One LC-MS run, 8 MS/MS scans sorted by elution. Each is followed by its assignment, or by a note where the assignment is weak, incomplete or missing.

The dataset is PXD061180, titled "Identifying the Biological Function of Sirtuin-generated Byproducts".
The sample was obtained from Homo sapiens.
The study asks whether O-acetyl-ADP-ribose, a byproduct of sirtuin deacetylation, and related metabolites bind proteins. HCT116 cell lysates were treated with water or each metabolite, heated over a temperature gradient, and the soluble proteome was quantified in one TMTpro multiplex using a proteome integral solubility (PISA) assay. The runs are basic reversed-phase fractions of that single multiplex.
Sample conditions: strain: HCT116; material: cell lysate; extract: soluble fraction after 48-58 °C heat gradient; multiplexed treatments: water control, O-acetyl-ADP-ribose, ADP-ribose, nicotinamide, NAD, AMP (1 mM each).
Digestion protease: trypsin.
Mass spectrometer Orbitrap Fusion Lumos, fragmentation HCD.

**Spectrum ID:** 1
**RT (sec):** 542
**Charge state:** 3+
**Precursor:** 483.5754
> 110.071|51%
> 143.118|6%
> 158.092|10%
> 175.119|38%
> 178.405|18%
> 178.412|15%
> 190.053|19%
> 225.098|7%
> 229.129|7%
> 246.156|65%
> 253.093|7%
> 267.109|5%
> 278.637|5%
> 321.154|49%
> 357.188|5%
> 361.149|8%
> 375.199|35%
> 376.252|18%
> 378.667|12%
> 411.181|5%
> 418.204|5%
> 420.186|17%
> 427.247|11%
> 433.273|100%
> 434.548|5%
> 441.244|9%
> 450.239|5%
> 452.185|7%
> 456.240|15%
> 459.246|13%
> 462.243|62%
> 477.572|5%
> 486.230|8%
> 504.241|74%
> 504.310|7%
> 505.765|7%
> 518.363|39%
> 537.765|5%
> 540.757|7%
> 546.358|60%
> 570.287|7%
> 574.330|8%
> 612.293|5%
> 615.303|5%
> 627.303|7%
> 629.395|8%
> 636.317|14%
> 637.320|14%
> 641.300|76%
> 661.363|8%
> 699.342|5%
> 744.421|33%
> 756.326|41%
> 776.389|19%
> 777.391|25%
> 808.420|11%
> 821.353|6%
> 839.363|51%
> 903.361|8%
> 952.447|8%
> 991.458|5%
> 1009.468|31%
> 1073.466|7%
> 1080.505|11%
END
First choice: [TMTpro]-AGIM[Oxidation]DHEEAR
ID confidence: almost certain
Other candidates: none in contention
Chemical formula: C53[13C]7H98N16[15N]2O21S
Precursor error: -0.4 ppm
Matched intensity: 76%
Protein's organism: Homo sapiens
Cleavage: one end was not made by the enzyme
Matched peaks:
mz,ion
110.071,immonium H
158.092,y1-NH3
175.119,y1
225.098,internal DH-CO
229.129,y2-NH3
246.156,y2
253.093,internal DH
267.109,internal HE
321.154,y5++
357.188,y3-H2O
375.199,y3
376.252,b1
378.667,y6++
420.186,y7-CH4SO++
433.273,b2
452.185,y7++
462.243,p-CH4SO+++
477.572,p-H2O+++
486.230,y4-H2O
504.241,y4
518.363,a3
537.765,b7++
546.358,b3
629.395,b4-CH4SO
641.300,y5
744.421,b5-CH4SO
756.326,y6
808.420,b5
839.363,y7-CH4SO
903.361,y7
952.447,y8-CH4SO
1009.468,y9-CH4SO
1073.466,y9

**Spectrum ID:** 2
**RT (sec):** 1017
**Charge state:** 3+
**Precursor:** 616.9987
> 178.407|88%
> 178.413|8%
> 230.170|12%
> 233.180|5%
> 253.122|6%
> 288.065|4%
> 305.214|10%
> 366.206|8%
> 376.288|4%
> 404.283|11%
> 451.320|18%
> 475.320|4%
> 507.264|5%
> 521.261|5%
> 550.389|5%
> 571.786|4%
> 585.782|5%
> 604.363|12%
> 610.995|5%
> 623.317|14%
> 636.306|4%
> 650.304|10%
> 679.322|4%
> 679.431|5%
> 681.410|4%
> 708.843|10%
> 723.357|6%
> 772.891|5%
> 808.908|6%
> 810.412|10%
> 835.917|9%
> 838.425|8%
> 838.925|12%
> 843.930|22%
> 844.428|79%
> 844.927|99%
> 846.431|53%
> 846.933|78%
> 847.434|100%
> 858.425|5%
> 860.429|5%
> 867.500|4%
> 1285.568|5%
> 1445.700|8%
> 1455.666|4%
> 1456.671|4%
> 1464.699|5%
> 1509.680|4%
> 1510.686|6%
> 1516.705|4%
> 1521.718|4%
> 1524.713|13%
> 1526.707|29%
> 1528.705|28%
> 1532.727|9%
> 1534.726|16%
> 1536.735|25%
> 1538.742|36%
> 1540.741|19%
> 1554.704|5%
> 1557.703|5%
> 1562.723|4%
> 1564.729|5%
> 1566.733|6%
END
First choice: [TMTpro]-VAETANEEEVK[TMTpro] plus a sodium ion in place of a proton (+21.982 Da), site not determined
ID confidence: about even
Other candidates: none in contention
Matched peaks:
mz,ion
305.214,tag ion
376.288,a1
404.283,b1
451.320,y1
475.320,b2
550.389,y2
604.363,b3
610.995,p-H2O+++
623.317,y8++
679.322,y9-NH3++
679.431,y3
723.357,y10++
1445.700,y10

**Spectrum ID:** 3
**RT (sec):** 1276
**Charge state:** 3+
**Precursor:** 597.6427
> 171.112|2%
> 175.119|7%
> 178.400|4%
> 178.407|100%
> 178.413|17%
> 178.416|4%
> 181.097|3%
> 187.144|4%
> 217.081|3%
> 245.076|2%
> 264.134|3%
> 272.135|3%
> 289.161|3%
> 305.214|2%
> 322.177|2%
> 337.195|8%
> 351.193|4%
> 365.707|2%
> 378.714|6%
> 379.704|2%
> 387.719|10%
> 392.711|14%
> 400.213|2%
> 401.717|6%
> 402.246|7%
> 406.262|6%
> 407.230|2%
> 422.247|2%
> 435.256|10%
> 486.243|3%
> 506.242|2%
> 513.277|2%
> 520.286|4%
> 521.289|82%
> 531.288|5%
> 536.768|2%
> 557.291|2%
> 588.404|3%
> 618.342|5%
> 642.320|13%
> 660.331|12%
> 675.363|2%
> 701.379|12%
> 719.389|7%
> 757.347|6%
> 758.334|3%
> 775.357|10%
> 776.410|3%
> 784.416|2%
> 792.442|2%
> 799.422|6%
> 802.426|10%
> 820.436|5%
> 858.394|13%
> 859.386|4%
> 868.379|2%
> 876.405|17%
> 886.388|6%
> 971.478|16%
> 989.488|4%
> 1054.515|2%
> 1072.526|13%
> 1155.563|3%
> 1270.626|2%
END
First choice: [TMTpro]-TDPTT[Dehydrated]LTDEEINR
ID confidence: highly likely
Other candidates: none in contention
Chemical formula: C69[13C]7H124N18[15N]2O29
Precursor error: +2.5 ppm
Matched intensity: 54%
Protein's organism: Homo sapiens
Matched peaks:
mz,ion
175.119,y1
217.081,internal TD
245.076,internal DE
272.135,y2-NH3
289.161,y2
305.214,tag ion
402.246,y3
406.262,b1
486.243,y8-H2O++
513.277,y4-H2O
521.289,b2
531.288,y4
536.768,y9++
618.342,b3
642.320,y5-H2O
660.331,y5
701.379,b4-H2O
719.389,b4
757.347,y6-H2O
758.334,y6-NH3
775.357,y6
784.416,b5-H2O
802.426,b5
858.394,y7-H2O
859.386,y7-NH3
876.405,y7
971.478,y8-H2O
989.488,y8
1054.515,y9-H2O
1072.526,y9
1155.563,y10-H2O
1270.626,y11

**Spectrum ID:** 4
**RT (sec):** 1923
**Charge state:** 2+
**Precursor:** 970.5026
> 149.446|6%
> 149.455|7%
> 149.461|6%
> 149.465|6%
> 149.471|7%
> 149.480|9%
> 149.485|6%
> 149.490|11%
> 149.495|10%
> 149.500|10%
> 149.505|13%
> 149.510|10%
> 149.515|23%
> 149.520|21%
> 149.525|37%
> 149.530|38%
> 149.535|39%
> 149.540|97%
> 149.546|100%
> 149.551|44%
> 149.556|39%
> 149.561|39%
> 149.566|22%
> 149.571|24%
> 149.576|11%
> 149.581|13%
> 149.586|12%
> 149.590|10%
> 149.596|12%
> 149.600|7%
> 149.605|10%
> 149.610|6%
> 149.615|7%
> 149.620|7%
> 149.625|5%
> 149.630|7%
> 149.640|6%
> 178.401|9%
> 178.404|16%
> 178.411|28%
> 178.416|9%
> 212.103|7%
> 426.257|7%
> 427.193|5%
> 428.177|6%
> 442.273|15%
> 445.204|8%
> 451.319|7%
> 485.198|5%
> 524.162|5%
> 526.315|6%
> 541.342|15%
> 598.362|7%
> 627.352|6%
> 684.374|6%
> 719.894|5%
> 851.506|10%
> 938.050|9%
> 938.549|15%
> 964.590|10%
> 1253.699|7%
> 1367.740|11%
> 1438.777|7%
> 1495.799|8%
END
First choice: [TMTpro]-HVGPGVLSMANAGPNTN
ID confidence: highly likely
Other candidates: none in contention
Chemical formula: C76[13C]7H135N23[15N]2O26S
Precursor error: +0.0 ppm
Matched intensity: 14%
Protein's organism: Homo sapiens
Cleavage: one end was not made by the enzyme
Matched peaks:
mz,ion
427.193,y4-H2O
428.177,y4-NH3
442.273,b1
445.204,y4
485.198,y5-NH3
526.315,b8++
541.342,b2
598.362,b3
627.352,b10++
684.374,b11++
719.894,b12++
851.506,b6
964.590,b7
1253.699,b10
1367.740,b11
1438.777,b12
1495.799,b13

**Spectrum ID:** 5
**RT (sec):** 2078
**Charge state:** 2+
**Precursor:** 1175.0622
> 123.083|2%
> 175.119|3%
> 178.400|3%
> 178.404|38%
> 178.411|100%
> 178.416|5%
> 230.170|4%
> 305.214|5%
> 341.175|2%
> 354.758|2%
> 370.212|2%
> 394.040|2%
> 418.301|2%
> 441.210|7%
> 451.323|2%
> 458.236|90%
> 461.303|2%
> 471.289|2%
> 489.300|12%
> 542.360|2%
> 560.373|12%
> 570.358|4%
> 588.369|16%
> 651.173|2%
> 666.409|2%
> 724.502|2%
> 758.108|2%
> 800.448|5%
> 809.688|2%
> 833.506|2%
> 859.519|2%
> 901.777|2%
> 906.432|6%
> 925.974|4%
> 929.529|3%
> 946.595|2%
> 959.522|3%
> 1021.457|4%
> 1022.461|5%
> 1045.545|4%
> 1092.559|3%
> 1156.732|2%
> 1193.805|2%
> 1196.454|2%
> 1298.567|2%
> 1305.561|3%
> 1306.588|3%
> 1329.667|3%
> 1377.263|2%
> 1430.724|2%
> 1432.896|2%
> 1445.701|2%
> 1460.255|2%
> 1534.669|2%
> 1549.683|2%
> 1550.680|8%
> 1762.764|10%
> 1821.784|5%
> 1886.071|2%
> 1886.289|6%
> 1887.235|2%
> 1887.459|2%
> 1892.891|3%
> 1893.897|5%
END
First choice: [TMTpro]-PSVPDSASPADDSFVDPGER
ID confidence: highly likely
Other candidates: none in contention
Chemical formula: C94[13C]7H154N24[15N]2O38
Precursor error: +0.2 ppm
Matched intensity: 39%
Protein's organism: Homo sapiens
Matched peaks:
mz,ion
175.119,y1
305.214,tag ion
441.210,y4-NH3
458.236,y4
461.303,a2
471.289,b2-H2O
489.300,b2
560.373,a3
570.358,b3-H2O
588.369,b3
800.448,b5
906.432,y8
1021.457,y9
1045.545,b8
1549.683,y15

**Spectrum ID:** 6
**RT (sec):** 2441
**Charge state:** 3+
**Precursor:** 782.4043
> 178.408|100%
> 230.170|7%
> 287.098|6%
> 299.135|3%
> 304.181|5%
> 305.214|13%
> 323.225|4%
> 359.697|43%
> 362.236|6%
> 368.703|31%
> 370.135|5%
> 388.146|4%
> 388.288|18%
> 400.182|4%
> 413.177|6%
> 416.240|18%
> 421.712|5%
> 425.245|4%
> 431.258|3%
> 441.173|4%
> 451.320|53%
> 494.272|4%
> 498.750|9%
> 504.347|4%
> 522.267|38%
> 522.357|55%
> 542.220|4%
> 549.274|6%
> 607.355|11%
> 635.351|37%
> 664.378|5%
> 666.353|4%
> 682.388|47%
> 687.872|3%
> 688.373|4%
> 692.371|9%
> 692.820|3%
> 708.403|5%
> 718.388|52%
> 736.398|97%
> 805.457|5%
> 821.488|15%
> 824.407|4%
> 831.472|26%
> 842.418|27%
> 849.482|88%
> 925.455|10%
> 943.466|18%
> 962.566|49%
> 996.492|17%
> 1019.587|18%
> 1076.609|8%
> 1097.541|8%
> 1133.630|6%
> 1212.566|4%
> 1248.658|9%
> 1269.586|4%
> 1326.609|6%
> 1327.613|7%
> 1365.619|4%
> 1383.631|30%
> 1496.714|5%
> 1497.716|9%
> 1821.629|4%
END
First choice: [TMTpro]-GC[Carbamidomethyl]ITIIGGGDT[Dehydrated]ATC[Carbamidomethyl]C[Carbamidomethyl]AK[TMTpro]
ID confidence: more likely than not
Other candidates: [TMTpro]-GC[Carbamidomethyl]ITIIGGGDTAT[Dehydrated]C[Carbamidomethyl]C[Carbamidomethyl]AK[TMTpro] [less likely]
The site of the modification is ambiguous.
Protein's organism: Homo sapiens
Matched peaks (best match):
mz,ion
287.098,internal GGGD
305.214,tag ion
362.236,b1
421.712,y4++
451.320,y1
494.272,a2
498.750,y6-H2O++
504.347,y2-H2O
522.267,b2
522.357,y2
549.274,y7++
607.355,a3
635.351,b3
664.378,y3-H2O
682.388,y3
708.403,a4
718.388,b4-H2O
736.398,b4
821.488,a5
824.407,y4-H2O
831.472,b5-H2O
842.418,y4
849.482,b5
925.455,y5-H2O
943.466,y5
962.566,b6
996.492,y6-H2O
1019.587,b7
1076.609,b8
1097.541,y7
1133.630,b9
1212.566,y8
1248.658,b10
1269.586,y9
1326.609,y10
1327.613,y10 13C
1365.619,y11-H2O
1383.631,y11
1496.714,y12
1497.716,y12 13C

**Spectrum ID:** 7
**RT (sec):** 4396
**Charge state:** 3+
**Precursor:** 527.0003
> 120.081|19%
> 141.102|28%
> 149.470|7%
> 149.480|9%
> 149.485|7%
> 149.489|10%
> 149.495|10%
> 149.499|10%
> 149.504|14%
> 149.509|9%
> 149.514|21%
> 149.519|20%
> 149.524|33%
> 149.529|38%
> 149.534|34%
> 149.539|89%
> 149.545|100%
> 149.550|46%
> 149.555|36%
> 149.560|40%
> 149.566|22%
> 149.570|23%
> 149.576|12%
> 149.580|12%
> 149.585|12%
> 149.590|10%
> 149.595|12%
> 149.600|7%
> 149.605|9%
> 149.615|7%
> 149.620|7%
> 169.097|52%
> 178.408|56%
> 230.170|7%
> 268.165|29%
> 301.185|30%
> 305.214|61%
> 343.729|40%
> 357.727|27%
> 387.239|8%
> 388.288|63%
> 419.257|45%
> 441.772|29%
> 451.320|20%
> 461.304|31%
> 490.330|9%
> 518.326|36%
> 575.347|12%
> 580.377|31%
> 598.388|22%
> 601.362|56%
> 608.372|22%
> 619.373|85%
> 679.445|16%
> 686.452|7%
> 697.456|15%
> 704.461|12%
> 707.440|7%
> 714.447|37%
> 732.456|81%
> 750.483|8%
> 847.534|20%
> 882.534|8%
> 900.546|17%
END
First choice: unassigned

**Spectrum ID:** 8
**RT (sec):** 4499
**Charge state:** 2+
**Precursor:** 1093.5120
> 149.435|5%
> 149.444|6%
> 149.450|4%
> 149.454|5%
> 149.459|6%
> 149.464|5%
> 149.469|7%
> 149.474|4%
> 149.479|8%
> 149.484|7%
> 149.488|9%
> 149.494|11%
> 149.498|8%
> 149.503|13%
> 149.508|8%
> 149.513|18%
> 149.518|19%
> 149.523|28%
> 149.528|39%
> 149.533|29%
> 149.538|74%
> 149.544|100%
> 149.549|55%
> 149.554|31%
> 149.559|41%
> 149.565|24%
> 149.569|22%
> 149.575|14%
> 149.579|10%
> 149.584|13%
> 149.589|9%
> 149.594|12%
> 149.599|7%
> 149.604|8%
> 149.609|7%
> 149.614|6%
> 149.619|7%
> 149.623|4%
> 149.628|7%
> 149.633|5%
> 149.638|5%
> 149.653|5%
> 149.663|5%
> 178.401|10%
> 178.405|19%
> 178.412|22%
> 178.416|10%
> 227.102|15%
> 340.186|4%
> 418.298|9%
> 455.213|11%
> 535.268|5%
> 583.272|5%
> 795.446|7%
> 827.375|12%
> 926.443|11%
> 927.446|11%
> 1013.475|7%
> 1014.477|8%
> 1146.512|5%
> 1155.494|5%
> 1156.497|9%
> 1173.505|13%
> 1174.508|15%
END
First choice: [TMTpro]-DDYEVSC[Carbamidomethyl]PELDQLVEA
ID confidence: about even
Other candidates: none in contention
Matched peaks:
mz,ion
535.268,b2
827.375,b4
926.443,b5
927.446,b5 13C
1013.475,b6
1014.477,b6 13C
1155.494,b7-H2O
1173.505,b7
1174.508,b7 13C